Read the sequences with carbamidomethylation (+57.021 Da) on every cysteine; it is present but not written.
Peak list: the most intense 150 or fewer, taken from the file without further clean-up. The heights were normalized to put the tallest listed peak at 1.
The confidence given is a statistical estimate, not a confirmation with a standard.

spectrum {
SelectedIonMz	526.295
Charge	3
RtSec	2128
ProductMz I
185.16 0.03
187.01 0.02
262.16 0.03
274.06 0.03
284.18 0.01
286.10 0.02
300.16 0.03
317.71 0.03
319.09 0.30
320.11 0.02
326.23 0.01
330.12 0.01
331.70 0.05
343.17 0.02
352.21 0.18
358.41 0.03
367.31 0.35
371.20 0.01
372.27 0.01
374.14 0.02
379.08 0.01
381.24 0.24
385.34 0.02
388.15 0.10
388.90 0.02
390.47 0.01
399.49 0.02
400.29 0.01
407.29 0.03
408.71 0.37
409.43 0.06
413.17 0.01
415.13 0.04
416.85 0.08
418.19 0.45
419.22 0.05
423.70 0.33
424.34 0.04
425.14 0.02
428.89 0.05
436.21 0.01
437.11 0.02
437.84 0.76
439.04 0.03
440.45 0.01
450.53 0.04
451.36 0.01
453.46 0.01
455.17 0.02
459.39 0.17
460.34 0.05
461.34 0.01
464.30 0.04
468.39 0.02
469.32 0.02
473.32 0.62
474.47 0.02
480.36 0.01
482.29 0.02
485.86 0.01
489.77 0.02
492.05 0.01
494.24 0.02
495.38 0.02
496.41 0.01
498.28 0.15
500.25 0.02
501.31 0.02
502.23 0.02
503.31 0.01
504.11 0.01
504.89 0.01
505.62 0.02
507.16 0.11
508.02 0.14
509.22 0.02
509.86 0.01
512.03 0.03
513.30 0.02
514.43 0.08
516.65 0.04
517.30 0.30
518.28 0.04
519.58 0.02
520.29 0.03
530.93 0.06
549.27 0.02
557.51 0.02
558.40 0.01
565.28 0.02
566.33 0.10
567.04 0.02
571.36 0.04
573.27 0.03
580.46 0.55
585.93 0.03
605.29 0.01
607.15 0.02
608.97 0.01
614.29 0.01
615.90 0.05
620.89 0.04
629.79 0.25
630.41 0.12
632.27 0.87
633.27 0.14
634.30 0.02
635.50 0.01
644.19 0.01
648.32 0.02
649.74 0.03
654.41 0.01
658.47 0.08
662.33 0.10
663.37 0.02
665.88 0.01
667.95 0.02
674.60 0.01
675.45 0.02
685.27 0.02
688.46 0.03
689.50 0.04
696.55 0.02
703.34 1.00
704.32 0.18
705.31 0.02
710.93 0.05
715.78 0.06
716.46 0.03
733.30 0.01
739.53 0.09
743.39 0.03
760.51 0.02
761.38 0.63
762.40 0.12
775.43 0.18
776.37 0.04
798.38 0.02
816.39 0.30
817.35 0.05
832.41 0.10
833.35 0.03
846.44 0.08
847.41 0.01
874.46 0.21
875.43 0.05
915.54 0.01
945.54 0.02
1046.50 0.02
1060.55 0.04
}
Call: VGIHTGPVLADVVGDK
Match probability: 99%
Lower-ranked matches: n/a
Mods: none; Formula: C70H117N19O22; Intensity explained: 67%; Cleavages seen: 12 of 15; Precursor neutral mass: 1575.863 Da; Residues the ladder does not order: I3-H4, T5-G6, D15-K16
Peak assignments: 262.16 -> y(2) | 319.09 -> y(3) | 352.21 -> y(7)²⁺ | 381.24 -> b(8)²⁺ | 407.29 -> b(4) | 408.71 -> y(8)²⁺ | 418.19 -> y(4) | 419.22 -> y(4) isotope | 437.84 -> b(9)²⁺ | 473.32 -> b(10)²⁺ | 498.28 -> y(10)-NH3²⁺ or y(10)-H2O²⁺ | 507.16 -> y(10)²⁺ | 517.30 -> y(5) | 518.28 -> y(5) isotope | 580.46 -> b(12)²⁺ | 585.93 -> y(12)²⁺ | 629.79 -> b(13)²⁺ | 632.27 -> y(6) | 633.27 -> y(6) isotope | 658.47 -> b(14)²⁺ | 662.33 -> b(7) | 663.37 -> b(7) isotope | 685.27 -> y(7)-H2O | 703.34 -> y(7) | 704.32 -> y(7) isotope | 710.93 -> y(14)²⁺ | 739.53 -> y(15)²⁺ | 743.39 -> b(8)-H2O | 761.38 -> b(8) | 762.40 -> b(8) isotope | 816.39 -> y(8) | 817.35 -> y(8) isotope | 874.46 -> b(9) | 875.43 -> b(9) isotope | 945.54 -> b(10) | 1060.55 -> b(11)

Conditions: Conditions of this sample: run type: standard; material: synthetic tryptic peptide pool. How were the spectra acquired? On Orbitrap Fusion ETD, using CID. MS2 resolution: low (0.5 m/z tolerance). Material: synthetic peptides.